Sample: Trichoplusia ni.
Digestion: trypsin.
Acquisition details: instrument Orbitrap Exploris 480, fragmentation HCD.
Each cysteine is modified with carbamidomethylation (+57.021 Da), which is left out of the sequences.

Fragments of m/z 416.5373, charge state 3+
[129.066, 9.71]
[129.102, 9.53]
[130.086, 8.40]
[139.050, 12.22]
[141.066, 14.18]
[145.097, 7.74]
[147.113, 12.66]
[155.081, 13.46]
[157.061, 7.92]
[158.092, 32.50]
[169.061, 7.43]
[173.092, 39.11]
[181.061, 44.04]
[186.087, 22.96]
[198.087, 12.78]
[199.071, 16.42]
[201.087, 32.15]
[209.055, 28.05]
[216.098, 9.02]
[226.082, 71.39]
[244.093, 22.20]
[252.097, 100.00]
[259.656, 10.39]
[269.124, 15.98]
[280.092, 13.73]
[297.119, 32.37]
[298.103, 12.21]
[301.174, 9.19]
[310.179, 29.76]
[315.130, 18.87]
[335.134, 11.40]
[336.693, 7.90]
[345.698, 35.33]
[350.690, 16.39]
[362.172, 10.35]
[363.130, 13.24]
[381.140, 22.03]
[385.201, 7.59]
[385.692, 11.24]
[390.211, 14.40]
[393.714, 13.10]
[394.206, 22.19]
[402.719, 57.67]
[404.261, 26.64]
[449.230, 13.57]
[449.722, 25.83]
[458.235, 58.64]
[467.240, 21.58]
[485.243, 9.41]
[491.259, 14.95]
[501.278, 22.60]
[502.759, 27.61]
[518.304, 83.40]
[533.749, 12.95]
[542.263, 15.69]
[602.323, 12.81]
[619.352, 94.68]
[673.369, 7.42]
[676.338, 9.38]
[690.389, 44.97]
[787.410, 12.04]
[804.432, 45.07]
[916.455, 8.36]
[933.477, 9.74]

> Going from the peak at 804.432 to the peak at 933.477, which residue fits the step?
Gap: 129.045 | Match: glutamate (E) | Residue mass: 129.043

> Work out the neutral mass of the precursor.
Multiplying (m/z − 1.00728) by 3 gives a neutral mass of 1246.590 Da.

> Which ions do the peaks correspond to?
147.113 -> y1 +K; 404.261 -> y3 +TR; 518.304 -> y4 +N; 259.656 -> y4++; 619.352 -> y5 +T; 310.179 -> y5++; 690.389 -> y6 +A; 345.698 -> y6++; 804.432 -> y7 +N; 402.719 -> y7++; 933.477 -> y8 +E; 467.240 -> y8++; 502.759 -> y9++ +A; 244.093 -> b2 +EN; 315.130 -> b3 +A; 129.102 -> y1-H2O; 130.086 -> y1-NH3; 501.278 -> y4-NH3; 602.323 -> y5-NH3; 301.174 -> y5-H2O++; 673.369 -> y6-NH3; 336.693 -> y6-H2O++; 787.410 -> y7-NH3; 393.714 -> y7-H2O++; 394.206 -> y7-NH3++; 916.455 -> y8-NH3; 458.235 -> y8-H2O++; 226.082 -> b2-H2O; 297.119 -> b3-H2O; 298.103 -> b3-NH3; 216.098 -> a2; 145.097 -> AT-CO internal; 155.081 -> AT-H2O internal; 158.092 -> NA-CO internal; 173.092 -> AT internal; 186.087 -> NA internal; 201.087 -> AE internal

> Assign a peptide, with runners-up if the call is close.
{"ENAENATNTRK": "99%"}

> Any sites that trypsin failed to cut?
Missed cleavage count: 1; located after R10.

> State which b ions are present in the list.
b2 and b3.

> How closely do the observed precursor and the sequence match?
The m/z should be 416.5373 in theory, so the error is -0.1 ppm.

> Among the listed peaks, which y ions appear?
y1, y3, y4, y5, y6, y7, y8 and y9.